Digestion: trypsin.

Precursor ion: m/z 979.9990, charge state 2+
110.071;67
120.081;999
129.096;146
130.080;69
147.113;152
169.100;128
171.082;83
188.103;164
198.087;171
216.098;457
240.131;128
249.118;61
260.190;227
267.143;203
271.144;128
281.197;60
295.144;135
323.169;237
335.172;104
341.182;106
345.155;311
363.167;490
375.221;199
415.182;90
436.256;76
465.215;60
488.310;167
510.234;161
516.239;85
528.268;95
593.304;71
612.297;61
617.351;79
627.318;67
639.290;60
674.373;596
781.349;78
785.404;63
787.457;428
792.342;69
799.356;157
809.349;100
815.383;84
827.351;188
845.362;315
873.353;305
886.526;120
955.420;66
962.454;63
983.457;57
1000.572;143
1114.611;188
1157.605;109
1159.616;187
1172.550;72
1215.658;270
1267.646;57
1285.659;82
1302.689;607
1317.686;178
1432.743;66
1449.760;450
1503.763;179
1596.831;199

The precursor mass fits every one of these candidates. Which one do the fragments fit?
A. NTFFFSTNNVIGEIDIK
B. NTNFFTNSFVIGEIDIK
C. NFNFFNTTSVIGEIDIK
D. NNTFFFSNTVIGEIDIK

Answer: A
b and y ions with a match: 16 for A, 9 for B, 8 for C and 8 for D.

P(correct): 0.99
Fragment ions: 120.081 (F immonium), 147.113 (y1), 188.103 (a2), 198.087 (b2-H2O), 216.098 (b2), 295.144 (int FF), 335.172 (a3), 345.155 (b3-H2O), 363.167 (b3), 375.221 (y3), 415.182 (int GEID), 488.310 (y4), 510.234 (b4), 617.351 (y5), 639.290 (b5-H2O), 674.373 (y6), 787.457 (y7), 886.526 (y8), 1000.572 (y9), 1114.611 (y10), 1215.658 (y11), 1285.659 (y12-NH3), 1302.689 (y12), 1432.743 (y13-NH3), 1449.760 (y13), 1596.831 (y14)